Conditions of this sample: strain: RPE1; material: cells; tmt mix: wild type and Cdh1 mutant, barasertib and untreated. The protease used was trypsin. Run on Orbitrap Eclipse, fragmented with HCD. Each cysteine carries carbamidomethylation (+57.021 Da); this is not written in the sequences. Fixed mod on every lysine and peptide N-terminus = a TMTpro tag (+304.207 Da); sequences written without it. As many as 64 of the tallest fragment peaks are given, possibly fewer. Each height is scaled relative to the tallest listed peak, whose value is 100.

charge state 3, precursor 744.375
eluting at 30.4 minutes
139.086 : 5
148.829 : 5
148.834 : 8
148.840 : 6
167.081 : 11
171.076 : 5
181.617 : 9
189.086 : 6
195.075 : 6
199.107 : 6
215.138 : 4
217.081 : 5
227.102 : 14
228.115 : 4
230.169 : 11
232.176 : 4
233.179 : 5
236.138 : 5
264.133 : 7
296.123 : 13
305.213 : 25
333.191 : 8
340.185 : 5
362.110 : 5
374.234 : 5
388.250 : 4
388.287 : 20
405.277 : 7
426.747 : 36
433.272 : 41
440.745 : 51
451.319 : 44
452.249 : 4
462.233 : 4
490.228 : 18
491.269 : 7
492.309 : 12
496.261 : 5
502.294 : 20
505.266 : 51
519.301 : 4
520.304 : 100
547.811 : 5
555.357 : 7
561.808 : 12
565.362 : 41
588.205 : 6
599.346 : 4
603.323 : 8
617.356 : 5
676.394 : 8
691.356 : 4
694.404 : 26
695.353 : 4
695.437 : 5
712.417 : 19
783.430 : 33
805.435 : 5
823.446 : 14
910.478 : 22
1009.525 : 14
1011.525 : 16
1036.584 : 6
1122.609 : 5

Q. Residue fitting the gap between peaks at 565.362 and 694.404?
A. gap=129.042; residue=glutamate (E); residue mass=129.043

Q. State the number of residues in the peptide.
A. Peptide length = 14 residues.

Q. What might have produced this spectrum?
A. QSPPS[+79.9663]PELTSEENK
Estimated confidence: 0.99

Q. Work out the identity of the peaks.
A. 451.319: y1, 565.362: y2, 694.404: y3, 823.446: y4, 910.478: y5, 1011.525: y6, 433.272: b1, 520.304: b2, 617.356: b3, 676.394: y3-H2O, 805.435: y4-H2O, 502.294: b2-H2O, 599.346: b3-H2O, 783.430: b5-H3PO4, 1009.525: b7-H3PO4, 1122.609: b8-H3PO4, 405.277: a1, 492.309: a2, 171.076: internal TS-H2O, 189.086: internal TS, 199.107: internal PE-CO, 215.138: internal LT, 217.081: internal SE, 227.102: internal PE, 340.185: internal PEL, 362.110: internal PPS[+79.9663], 588.205: internal PPS[+79.9663]PE, 305.213: tag ion

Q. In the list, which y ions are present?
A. y1, y2, y3, y4, y5 and y6.

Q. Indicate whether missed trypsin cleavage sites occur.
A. Missed sites: 0.

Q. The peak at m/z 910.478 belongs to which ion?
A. m/z 910.478, ion y5, the last 5 residues (SEENK), charge 1+.

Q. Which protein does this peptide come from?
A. Heat shock protein 105 kDa (HSPH1, Q92598), residues 553 to 566.